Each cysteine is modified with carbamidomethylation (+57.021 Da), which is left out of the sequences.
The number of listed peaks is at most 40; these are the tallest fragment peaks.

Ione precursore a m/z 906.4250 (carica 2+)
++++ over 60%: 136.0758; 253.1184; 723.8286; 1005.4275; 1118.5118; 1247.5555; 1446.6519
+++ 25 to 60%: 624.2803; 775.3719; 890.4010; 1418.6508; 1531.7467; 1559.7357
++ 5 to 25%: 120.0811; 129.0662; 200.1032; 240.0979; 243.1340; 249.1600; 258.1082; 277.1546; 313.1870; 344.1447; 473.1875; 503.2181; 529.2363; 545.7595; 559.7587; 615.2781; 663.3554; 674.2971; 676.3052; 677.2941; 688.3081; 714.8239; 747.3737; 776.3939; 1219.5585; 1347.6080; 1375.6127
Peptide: DREQFVDDLEQALYA (0.99)
Modifications: none
Formula: C79H118N20O29
Theoretical neutral mass: 1810.8374 Da
Mass error: -1.1 ppm
Explained intensity: 94%
Cleavages seen: 10 of 14
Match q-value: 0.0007
Protein's organism: Saccharomyces cerevisiae
Neutral mass: 1810.835 Da
Order not fixed by the main ion series: D1-Q4, Y14-A15
Fragment ions: 120.0811 = immonium F, 136.0758 = immonium Y, 200.1032 = internal QA, 240.0979 = internal EQ-H2O, 243.1340 = internal LE, 249.1600 = internal LY-CO, 253.1184 = y2, 258.1082 = internal EQ, 277.1546 = internal LY, 313.1870 = internal QAL, 344.1447 = internal DDL, 473.1875 = internal DDLE, 503.2181 = b8++, 529.2363 = b4, 559.7587 = b9++, 615.2781 = b10-H2O++, 624.2803 = b10++, 676.3052 = b5, 688.3081 = b11++, 714.8239 = b12-H2O++, 723.8286 = b12++, 747.3737 = a6, 775.3719 = b6, 890.4010 = b7, 1005.4275 = b8, 1118.5118 = b9, 1219.5585 = a10, 1247.5555 = b10, 1375.6127 = b11, 1418.6508 = a12, 1446.6519 = b12, 1531.7467 = a13, 1559.7357 = b13

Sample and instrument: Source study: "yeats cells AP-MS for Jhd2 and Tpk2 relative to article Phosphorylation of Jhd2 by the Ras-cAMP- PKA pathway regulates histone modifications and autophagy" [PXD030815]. The sample was obtained from Saccharomyces cerevisiae. Conditions of this sample: material: affinity-purified protein complexes from cell lysate; medium: YPD rich medium; time: grown to OD600 1.0; extract: anti-FLAG or IgG bead affinity purification, on-bead trypsin digest. The protease used was trypsin. Instrument: Q Exactive HF, HCD.